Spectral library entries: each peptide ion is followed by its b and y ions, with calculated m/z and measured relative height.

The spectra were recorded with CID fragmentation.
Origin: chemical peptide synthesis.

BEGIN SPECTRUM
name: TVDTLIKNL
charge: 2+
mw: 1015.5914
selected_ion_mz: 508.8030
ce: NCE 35
m/e        RA         assignment
================================
201.123    25         b2
246.145    13         y2
316.150    13         b3
351.231    2          y6^2
374.240    31         y3
386.234    7          b7^2
408.745    6          y7^2
417.198    12         b4
443.256    20         b8^2
458.279    11         y8^2
487.324    96         y4
530.282    20         b5
600.408    15         y5
643.366    31         b6
701.456    15         y6
771.461    25         b7
816.483    100        y7
885.504    26         b8
END SPECTRUM

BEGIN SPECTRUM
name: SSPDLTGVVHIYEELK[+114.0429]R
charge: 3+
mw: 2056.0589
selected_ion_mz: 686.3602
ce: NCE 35
m/e        RA         assignment
================================
650.854    14         y9^2
658.304    14         b7
728.899    29         y11^2
779.423    86         y12^2
835.965    29         y13^2
893.478    29         y14^2
941.981    100        b16^2
END SPECTRUM

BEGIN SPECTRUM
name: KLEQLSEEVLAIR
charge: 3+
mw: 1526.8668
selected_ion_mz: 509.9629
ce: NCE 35
m/e        RA         assignment
================================
175.119    5          y1
236.666    8          y4^2
286.200    8          y5^2
288.203    33         y2
350.721    9          y6^2
359.240    83         y3
371.229    3          b3
415.243    8          y7^2
458.759    6          y8^2
472.324    100        y4
479.248    38         b8^2
499.287    5          b4
515.301    3          y9^2
528.782    91         b9^2
571.393    26         y5
579.330    2          y10^2
585.324    53         b10^2
612.372    13         b5
620.843    56         b11^2
677.385    18         b12^2
699.404    5          b6
700.435    12         y6
828.446    5          b7
829.478    8          y7
957.489    15         b8
1056.557   11         b9
END SPECTRUM

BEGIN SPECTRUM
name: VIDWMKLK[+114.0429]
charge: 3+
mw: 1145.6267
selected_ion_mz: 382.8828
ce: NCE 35
m/e        RA         assignment
================================
187.624    1          y2^2
213.160    25         b2
251.671    1          y3^2
261.156    10         y1
317.191    2          y4^2
328.187    3          b3
374.240    15         y2
410.231    15         y5^2
443.746    6          b7^2
467.744    100        y6^2
502.335    14         y3
524.286    19         y7^2
633.375    32         y4
645.307    1          b5
819.455    2          y5
END SPECTRUM

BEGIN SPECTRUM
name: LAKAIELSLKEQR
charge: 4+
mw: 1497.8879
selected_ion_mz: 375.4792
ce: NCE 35
m/e        RA         assignment
================================
157.115    3          b3^2
185.128    3          b2
249.176    1          b5^2
254.149    1          y6^3
280.661    3          y4^2
291.843    7          y7^3
303.178    5          y2
313.223    6          b3
337.203    6          y5^2
356.566    5          b10^3
380.719    8          y6^2
432.220    4          y3
437.261    30         y7^2
438.930    29         y11^3
442.266    2          b12^3
462.609    100        y12^3
470.297    2          b9^2
497.345    3          b5
501.783    9          y8^2
534.345    5          b10^2
558.325    2          y9^2
560.315    3          y4
593.843    14         y10^2
626.387    6          b6
END SPECTRUM

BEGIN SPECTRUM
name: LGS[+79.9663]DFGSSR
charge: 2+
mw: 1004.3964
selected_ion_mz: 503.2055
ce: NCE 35
m/e        RA         assignment
================================
171.113    12         b2
175.119    4          y1
262.151    15         y2
277.140    3          y5^2
338.111    16         b3
349.183    17         y3
406.204    100        y4
418.153    2          y7^2
446.663    4          y8^2
453.138    23         b4
553.273    60         y5
600.207    3          b5
657.228    1          b6
668.300    25         y6
744.260    3          b7
835.298    19         y7
892.320    18         y8
END SPECTRUM

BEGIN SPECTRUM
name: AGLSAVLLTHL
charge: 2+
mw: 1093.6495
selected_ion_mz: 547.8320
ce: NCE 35
m/e        RA         assignment
================================
242.150    4          b3
269.161    17         y2
329.182    7          b4
370.208    28         y3
400.219    15         b5
482.285    100        b10^2
483.293    54         y4
499.287    26         b6
512.313    11         y10^2
596.377    37         y5
612.372    30         b7
695.445    30         y6
725.456    24         b8
766.482    17         y7
826.503    15         b9
853.514    24         y8
963.562    26         b10
END SPECTRUM

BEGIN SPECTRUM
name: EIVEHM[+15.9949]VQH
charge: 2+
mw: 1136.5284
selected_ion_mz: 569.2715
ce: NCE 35
m/e        RA         assignment
================================
243.134    17         b2
383.204    11         y3
398.674    11         y6^2
448.208    100        y7^2
471.245    17         b4
504.750    22         y8^2
530.239    22         y4
608.304    11         b5
667.298    44         y5
755.339    11         b6
796.341    33         y6
854.408    17         b7
895.409    28         y7
982.466    61         b8
END SPECTRUM

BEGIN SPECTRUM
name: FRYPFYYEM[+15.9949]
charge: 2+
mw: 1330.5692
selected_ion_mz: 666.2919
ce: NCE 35
m/e        RA         assignment
================================
295.096    18         y2
304.177    17         b2
458.159    63         y3
467.240    28         b3
519.248    5          b7^2
564.293    4          b4
583.769    22         b8^2
621.222    33         y4
711.361    44         b5
768.291    4          y5
865.344    28         y6
874.425    100        b6
1028.407   26         y7
1037.488   69         b7
1166.531   59         b8
END SPECTRUM

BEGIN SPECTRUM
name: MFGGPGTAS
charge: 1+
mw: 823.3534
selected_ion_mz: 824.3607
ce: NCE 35
m/e        RA         assignment
================================
335.156    2          y4
432.209    45         y5
489.230    18         y6
490.212    2          b5
546.252    42         y7
547.233    11         b6
648.281    39         b7
693.320    5          y8
719.318    100        b8
END SPECTRUM

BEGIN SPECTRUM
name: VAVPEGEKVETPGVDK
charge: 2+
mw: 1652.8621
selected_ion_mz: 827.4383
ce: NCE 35
m/e        RA         assignment
================================
515.282    9          y5
579.804    3          y11^2
616.330    7          y6
644.325    2          y12^2
682.341    2          b7
692.851    100        y13^2
742.386    16         y14^2
745.373    5          y7
754.386    2          b15^2
777.904    2          y15^2
810.436    4          b8
844.441    4          y8
909.504    2          b9
972.536    5          y9
1038.547   5          b10
1101.579   1          y10
1139.594   7          b11
1158.600   6          y11
1384.695   19         y13
1392.737   2          b14
1507.764   3          b15
END SPECTRUM

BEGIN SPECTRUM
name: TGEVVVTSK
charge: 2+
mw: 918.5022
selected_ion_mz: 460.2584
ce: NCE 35
m/e        RA         assignment
================================
147.113    8          y1
159.076    27         b2
234.145    9          y2
267.168    2          y5^2
288.119    51         b3
316.703    6          y6^2
335.193    35         y3
381.224    15         y7^2
387.187    53         b4
409.735    8          y8^2
434.261    54         y4
486.256    24         b5
533.329    100        y5
585.324    18         b6
632.398    89         y6
686.372    8          b7
761.440    55         y7
773.404    9          b8
818.462    15         y8
END SPECTRUM

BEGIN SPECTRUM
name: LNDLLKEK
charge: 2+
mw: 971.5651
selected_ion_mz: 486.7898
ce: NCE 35
m/e        RA         assignment
================================
147.113    8          y1
228.134    30         b2
259.171    3          y4^2
276.155    15         y2
315.713    2          y5^2
343.161    47         b3
349.216    1          b6^2
373.226    9          y6^2
404.250    29         y3
413.737    4          b7^2
430.248    84         y7^2
456.245    24         b4
517.334    46         y4
569.329    12         b5
630.419    42         y5
697.424    4          b6
745.445    100        y6
826.467    20         b7
859.488    30         y7
END SPECTRUM